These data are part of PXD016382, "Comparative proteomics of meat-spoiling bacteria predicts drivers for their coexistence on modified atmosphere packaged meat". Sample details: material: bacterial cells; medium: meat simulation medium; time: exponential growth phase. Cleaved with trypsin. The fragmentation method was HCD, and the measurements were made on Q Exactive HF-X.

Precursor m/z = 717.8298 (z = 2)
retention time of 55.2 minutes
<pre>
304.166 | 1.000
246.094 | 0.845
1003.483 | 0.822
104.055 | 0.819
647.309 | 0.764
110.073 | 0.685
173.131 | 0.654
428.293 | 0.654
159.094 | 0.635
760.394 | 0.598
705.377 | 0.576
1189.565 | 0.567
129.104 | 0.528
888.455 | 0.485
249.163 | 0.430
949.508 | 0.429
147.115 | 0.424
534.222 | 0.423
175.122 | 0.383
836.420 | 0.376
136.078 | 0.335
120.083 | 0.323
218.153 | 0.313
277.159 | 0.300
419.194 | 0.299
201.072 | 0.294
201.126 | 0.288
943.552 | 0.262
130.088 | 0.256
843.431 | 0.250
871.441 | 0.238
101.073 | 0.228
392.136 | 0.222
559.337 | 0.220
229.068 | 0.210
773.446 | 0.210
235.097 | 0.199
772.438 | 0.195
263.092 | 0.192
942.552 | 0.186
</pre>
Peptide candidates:
1. MNWDQLLDDER - almost certain
Modifications: none | Explained intensity: 47% | Bond coverage: 9 of 10 | Observed mass: 1433.645 Da | Order taken from the database: M1-N2
Assignments: 304.166 y2 | 246.094 b2 | 1003.483 y8 | 104.055 M immonium | 647.309 y5 | 159.094 W immonium | 760.394 y6 | 1189.565 y9 | 888.455 y7 | 534.222 y4 | 175.122 y1 | 419.194 y3 | 101.073 Q immonium | 229.068 b2-NH3